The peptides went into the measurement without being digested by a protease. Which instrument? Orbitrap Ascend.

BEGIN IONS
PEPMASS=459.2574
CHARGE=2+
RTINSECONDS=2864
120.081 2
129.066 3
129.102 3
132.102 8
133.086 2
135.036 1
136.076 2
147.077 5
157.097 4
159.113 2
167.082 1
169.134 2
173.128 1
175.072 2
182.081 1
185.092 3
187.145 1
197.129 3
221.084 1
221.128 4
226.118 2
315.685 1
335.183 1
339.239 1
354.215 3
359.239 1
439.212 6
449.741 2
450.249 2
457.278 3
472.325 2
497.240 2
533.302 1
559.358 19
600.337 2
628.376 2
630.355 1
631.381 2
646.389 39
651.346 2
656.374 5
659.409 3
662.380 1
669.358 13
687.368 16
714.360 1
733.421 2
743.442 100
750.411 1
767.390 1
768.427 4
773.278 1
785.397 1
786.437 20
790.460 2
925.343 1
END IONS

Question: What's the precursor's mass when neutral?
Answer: 916.500 Da, obtained as 2 × (m/z − 1.00728).

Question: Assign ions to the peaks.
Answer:
132.102 → y1+ +L
359.239 → y3+ +RA
472.325 → y4+ +L
559.358 → y5+ +S
646.389 → y6+ +S
743.442 → y7+ +P
175.072 → b2+ +SS
628.376 → y6-H2O+
147.077 → a2+
450.249 → parent-H2O++
157.097 → internal SP-CO
167.082 → internal SP-H2O
185.092 → internal SP

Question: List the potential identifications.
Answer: {"SSPSSLRAL": "95%"}

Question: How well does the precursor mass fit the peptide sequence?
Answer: The expected m/z is 459.2562, making the error +2.7 ppm.

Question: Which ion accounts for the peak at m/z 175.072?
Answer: m/z 175.072 represents b2+, namely the first 2 residues (SS), charge 1+.

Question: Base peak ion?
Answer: What appears at m/z 743.442 is y7+, namely the last 7 residues (PSSLRAL), charge 1+.